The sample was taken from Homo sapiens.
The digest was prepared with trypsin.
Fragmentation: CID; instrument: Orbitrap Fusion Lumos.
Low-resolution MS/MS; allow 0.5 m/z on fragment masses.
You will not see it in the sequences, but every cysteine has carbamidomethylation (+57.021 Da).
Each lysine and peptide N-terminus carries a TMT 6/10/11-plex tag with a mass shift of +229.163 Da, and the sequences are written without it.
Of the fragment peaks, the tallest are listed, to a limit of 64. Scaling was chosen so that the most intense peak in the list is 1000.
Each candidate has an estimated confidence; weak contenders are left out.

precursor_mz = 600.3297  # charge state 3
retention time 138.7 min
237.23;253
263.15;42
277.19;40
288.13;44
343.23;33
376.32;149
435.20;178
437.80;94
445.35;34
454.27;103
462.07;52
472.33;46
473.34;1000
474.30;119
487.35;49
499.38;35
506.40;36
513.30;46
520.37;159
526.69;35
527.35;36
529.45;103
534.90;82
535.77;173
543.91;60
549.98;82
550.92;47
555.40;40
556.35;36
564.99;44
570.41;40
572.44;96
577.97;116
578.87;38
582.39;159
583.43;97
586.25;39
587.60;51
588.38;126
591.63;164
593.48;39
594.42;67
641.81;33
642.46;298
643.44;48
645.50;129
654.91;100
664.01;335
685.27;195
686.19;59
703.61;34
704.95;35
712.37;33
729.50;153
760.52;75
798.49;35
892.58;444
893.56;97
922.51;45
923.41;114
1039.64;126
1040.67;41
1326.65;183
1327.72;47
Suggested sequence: LWISYFDGDPK, 0.99
Chemical formula: C81[13C]8H129N15[15N]2O22
Precursor mass error: -1.9 ppm
Explained intensity: 66%
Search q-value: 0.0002
Source protein: Alanine--tRNA ligase, mitochondrial (AARS2, Q5JTZ9)
Taxon: Homo sapiens
Neutral mass: 1797.967 Da
Peak annotations: 237.23 y2++, 343.23 b1, 376.32 y1, 437.80 b5-H2O++, 445.35 y6-H2O++, 454.27 y6++, 473.34 y2, 474.30 y2 13C, 520.37 b6++, 529.45 b2, 535.77 y7++, 577.97 b7++, 588.38 y3, 642.46 b3, 643.44 b3 13C, 645.50 y4, 654.91 b9-H2O++, 664.01 b9++, 712.37 b10++, 729.50 b4, 760.52 y5, 892.58 b5, 893.56 b5 13C, 1039.64 b6, 1040.67 b6 13C, 1326.65 b9, 1327.72 b9 13C